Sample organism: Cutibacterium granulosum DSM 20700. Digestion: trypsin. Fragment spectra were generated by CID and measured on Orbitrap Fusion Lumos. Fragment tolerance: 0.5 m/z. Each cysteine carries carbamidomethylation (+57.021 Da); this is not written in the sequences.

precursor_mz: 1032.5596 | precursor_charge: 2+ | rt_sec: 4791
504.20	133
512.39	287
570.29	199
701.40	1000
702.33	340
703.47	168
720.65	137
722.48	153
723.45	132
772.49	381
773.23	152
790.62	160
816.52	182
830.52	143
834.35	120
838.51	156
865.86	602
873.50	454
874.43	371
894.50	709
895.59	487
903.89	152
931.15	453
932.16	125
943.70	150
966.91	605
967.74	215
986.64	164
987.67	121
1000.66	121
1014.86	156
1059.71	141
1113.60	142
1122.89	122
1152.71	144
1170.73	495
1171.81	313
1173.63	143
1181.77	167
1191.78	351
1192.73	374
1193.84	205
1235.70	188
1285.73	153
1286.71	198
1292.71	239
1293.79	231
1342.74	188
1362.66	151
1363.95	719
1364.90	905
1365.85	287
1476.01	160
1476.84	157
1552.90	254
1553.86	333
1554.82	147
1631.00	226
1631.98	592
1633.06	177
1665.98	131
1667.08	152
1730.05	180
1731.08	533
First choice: AVLDLPLGDPSLTAPAVVMAN
Estimated confidence: 99%
Modified residues: none; Calculated monoisotopic mass: 2063.0973 Da; Explained intensity: 45%; Bond coverage: 11 of 20; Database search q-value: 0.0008; Source protein: N5-carboxyaminoimidazole ribonucleotide synthase (purK, A0A9X5LV30); Organism: Cutibacterium granulosum; Termini: one end was not made by the enzyme
Identified fragments: 701.40 (y7) | 772.49 (y8) | 873.50 (y9) | 986.64 (y10) | 1170.73 (y12) | 1285.73 (y13) | 1342.74 (y14) | 1552.90 (y16) | 1665.98 (y17) | 512.39 (b5) | 722.48 (b7) | 894.50 (b9) | 1191.78 (b12) | 1292.71 (b13) | 1363.95 (b14) | 1631.00 (b17) | 1730.05 (b18) | 1152.71 (y12-H2O) | 702.33 (y7 13C) | 895.59 (b9 13C) | 987.67 (y10 13C) | 1171.81 (y12 13C) | 1293.79 (b13 13C) | 1667.08 (y17 13C)